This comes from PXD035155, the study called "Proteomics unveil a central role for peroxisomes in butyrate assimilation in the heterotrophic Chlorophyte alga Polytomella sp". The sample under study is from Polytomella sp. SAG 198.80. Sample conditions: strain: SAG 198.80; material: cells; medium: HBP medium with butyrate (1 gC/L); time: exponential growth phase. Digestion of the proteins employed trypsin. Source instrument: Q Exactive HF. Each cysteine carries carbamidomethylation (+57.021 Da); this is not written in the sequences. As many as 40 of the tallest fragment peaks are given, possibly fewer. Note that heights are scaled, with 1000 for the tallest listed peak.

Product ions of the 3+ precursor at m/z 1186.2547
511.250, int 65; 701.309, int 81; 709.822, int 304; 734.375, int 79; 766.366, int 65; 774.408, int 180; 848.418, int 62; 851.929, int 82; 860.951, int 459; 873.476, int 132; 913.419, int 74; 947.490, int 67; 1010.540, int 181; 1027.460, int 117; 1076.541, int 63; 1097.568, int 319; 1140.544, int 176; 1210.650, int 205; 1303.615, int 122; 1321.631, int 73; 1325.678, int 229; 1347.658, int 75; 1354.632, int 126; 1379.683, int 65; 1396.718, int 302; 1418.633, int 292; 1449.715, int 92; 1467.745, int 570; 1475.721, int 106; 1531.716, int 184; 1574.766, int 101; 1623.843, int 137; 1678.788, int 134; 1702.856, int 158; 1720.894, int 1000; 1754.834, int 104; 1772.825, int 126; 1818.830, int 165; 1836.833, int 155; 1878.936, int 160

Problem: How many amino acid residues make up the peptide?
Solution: Length: 33 residues.

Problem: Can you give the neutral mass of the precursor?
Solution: Taking the proton mass 1.00728 off the m/z and then multiplying by 3 gives 3555.742 Da.

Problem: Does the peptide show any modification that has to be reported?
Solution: Yes: oxidation on M1.

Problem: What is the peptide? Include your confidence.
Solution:
1) M[+15.9949]NSQVSHLNLYDLFGTPGVAADISHVNTNAQVK (prob. 0.98)

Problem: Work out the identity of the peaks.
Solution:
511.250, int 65 internal PGVAAD; 701.309, int 81 b12-NH3^2+; 709.822, int 304 b12^2+; 734.375, int 79 y14^2+; 766.366, int 65 b13^2+; 774.408, int 180 y7; 848.418, int 62 n/a; 851.929, int 82 n/a; 860.951, int 459 y17^2+; 873.476, int 132 y8; 913.419, int 74 b8; 947.490, int 67 n/a; 1010.540, int 181 y9; 1027.460, int 117 b9; 1076.541, int 63 b10-CH4SO; 1097.568, int 319 y10; 1140.544, int 176 b10; 1210.650, int 205 y11; 1303.615, int 122 b11; 1321.631, int 73 n/a; 1325.678, int 229 y12; 1347.658, int 75 n/a; 1354.632, int 126 b12-CH4SO; 1379.683, int 65 y13-NH3; 1396.718, int 302 y13; 1418.633, int 292 b12; 1449.715, int 92 n/a; 1467.745, int 570 y14; 1475.721, int 106 n/a; 1531.716, int 184 b13; 1574.766, int 101 n/a; 1623.843, int 137 y16; 1678.788, int 134 b14; 1702.856, int 158 n/a; 1720.894, int 1000 y17; 1754.834, int 104 n/a; 1772.825, int 126 n/a; 1818.830, int 165 b16-H2O; 1836.833, int 155 n/a; 1878.936, int 160 n/a